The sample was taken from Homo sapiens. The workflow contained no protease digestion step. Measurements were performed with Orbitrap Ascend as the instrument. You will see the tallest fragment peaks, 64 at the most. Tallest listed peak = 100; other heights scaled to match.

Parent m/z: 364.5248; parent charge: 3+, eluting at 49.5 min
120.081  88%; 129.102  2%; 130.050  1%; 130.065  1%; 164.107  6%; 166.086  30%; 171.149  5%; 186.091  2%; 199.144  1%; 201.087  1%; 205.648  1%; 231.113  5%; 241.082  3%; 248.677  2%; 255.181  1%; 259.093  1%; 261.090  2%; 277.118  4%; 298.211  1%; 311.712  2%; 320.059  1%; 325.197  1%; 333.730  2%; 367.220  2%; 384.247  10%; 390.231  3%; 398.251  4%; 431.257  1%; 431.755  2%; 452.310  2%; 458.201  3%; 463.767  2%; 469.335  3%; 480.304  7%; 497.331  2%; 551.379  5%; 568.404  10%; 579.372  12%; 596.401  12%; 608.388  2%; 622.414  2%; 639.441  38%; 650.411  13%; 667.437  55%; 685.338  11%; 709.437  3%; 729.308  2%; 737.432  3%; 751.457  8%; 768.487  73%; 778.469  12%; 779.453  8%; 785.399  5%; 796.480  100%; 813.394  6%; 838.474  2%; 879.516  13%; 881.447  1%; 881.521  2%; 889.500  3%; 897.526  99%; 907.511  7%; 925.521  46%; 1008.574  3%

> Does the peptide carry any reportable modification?
No, none to report.

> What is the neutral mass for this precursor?
Evaluating 3 × (m/z − 1.00728) gives 1090.553 Da.

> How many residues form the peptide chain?
A total of 9 residues.

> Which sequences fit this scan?
RADDARQLF [0.90]

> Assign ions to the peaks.
y1 at 166.086, b4 at 458.201, b6 at 685.338, b7 at 813.394, a7 at 785.399, F immonium at 120.081
Probable co-eluting peptide: RARIVAEEF (3+, m/z 364.21): b3 at 384.247, b4 at 497.331, b5 at 596.401, b6 at 667.437, b7 at 796.480, b8 at 925.521